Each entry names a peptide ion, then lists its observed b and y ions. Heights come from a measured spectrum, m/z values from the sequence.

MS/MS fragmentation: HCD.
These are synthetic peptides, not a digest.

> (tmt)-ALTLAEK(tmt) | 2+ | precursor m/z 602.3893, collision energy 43
301.207	100	b1
376.276	56	y1
414.291	54	b2
505.318	27	y2
515.339	53	b3
576.355	35	y3
628.423	28	b4
689.440	16	y4
699.460	22	b5
790.487	19	y5
828.503	12	b6
903.571	12	y6

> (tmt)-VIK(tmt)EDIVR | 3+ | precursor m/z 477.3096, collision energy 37
175.119	33	y1
274.187	2	y2
329.239	8	b1
387.271	27	y3
400.294	5	b3^2+
442.323	3	b2
464.815	7	b4^2+
494.803	4	y6^2+
502.298	4	y4
522.329	100	b5^2+
551.345	11	y7^2+
578.871	23	b6^2+
628.405	12	b7^2+
631.341	2	y5
1043.650	2	b5
1101.683	3	y7

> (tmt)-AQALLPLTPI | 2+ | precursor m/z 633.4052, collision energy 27
229.155	100	y2
330.202	10	y3
500.303	2	b3
540.339	7	y5
613.387	12	b4
726.471	65	b5
936.608	12	b7
1037.656	47	b8

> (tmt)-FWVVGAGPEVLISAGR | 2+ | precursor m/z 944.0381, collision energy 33
175.119	12	y1
377.239	80	b1
390.210	14	y4
563.318	80	b2
662.386	100	b3
715.446	29	y7
761.455	70	b4
818.476	24	b5
889.513	34	b6
941.541	14	y9
946.535	18	b7
998.563	42	y10
1069.600	15	y11
1126.621	89	y12
1225.690	81	y13
1271.699	17	b10
1324.758	33	y14
1510.838	40	y15

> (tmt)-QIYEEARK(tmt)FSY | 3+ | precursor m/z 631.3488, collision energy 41
120.081	20	imm(F)
182.081	11	y1
269.113	10	y2
358.229	100	b1
471.313	92	b2
500.793	59	y6^2+
560.303	8	b7^2+
565.314	19	y7^2+
629.835	11	y8^2+
634.376	53	b3
711.367	17	y9^2+
763.419	70	b4
767.909	15	y10^2+
773.440	29	y4
892.461	43	b5
963.498	19	b6
1000.578	6	y6
1119.600	10	b7
1258.663	11	y8
1421.726	14	y9
1534.810	10	y10

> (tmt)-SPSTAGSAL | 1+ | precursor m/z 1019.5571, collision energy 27
317.202	56	b1
501.287	17	b3
519.277	4	y6
602.335	34	b4
673.372	59	b5
703.362	100	y8
730.393	36	b6
817.425	63	b7
888.462	74	b8

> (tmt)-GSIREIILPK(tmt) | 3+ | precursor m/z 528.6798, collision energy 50
237.168	7	y2^2+
287.192	12	b1
322.208	31	b4^2+
374.224	47	b2
376.276	55	y1
386.729	33	b5^2+
443.271	15	b6^2+
473.328	100	y2
487.308	35	b3
499.813	9	b7^2+
586.413	11	y3
643.409	5	b4
699.497	1	y4
772.451	9	b5
885.536	8	b6
941.623	1	y6
998.620	6	b7
1111.704	1	b8

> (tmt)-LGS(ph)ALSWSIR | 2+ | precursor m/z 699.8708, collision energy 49
175.119	100	y1
288.203	15	y2
343.254	37	b1
375.235	14	y3
400.276	24	b2
561.314	9	y4
648.346	7	y5
761.430	3	y6
832.468	5	y7

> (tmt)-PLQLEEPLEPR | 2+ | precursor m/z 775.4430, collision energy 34
175.119	10	y1
272.172	100	y2
327.223	1	b1
401.214	2	y3
440.307	13	b2
568.366	15	b3
611.351	26	y5
681.450	8	b4
740.394	8	y6
810.492	12	b5
869.436	3	y7
939.535	19	b6
982.520	4	y8
1036.588	1	b7
1110.579	2	y9
1149.672	3	b8
1223.663	1	y10
1278.714	9	b9

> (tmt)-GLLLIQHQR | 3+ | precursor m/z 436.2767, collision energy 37
175.119	19	y1
220.622	6	y3^2+
287.192	12	b1
303.178	15	y2
400.276	67	b2
440.236	29	y3
513.360	100	b3
568.295	39	y4
626.444	49	b4
681.379	21	y5
739.528	5	b5
794.463	4	y6
867.586	1	b6

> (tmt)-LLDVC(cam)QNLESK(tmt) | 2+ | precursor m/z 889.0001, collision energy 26
343.254	43	b1
376.276	19	y1
456.338	35	b2
463.308	47	y2
571.365	100	b3
592.350	21	y3
670.434	27	b4
705.434	12	y4
717.877	2	y10^2+
819.477	17	y5
830.464	13	b5
947.536	12	y6
958.523	10	b6
1072.566	10	b7
1107.567	27	y7
1185.650	8	b8
1206.635	44	y8
1314.693	17	b9
1321.662	21	y9
1401.724	5	b10
1434.746	19	y10

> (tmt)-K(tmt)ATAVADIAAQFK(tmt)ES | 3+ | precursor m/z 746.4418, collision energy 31
329.736	2	b2^2+
380.260	4	b3^2+
415.779	10	b4^2+
434.242	3	y5^2+
465.313	20	b5^2+
469.761	2	y6^2+
500.831	16	b6^2+
558.345	100	b7^2+
592.350	16	y3
614.887	52	b8^2+
650.405	68	b9^2+
685.924	33	b10^2+
739.419	26	y4
749.953	24	b11^2+
823.488	5	b12^2+
830.550	1	b4
867.477	15	y5
929.618	2	b5
938.514	19	y6
1000.656	1	b6
1009.552	17	y7
1115.682	4	b7
1122.636	5	y8
1228.767	2	b8
1237.663	3	y9
1299.804	2	b9
1308.700	2	y10
1370.841	1	b10

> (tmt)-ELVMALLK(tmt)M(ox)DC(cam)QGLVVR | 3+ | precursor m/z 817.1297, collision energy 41
175.119	54	y1
274.187	9	y2
359.213	100	b1
373.256	6	y3
472.297	82	b2
486.340	4	y4
543.361	25	y5
571.365	76	b3
671.420	9	y6
678.938	9	b8^2+
702.406	59	b4
773.443	60	b5
831.451	59	y7
886.527	29	b6
946.477	11	y8
999.611	11	b7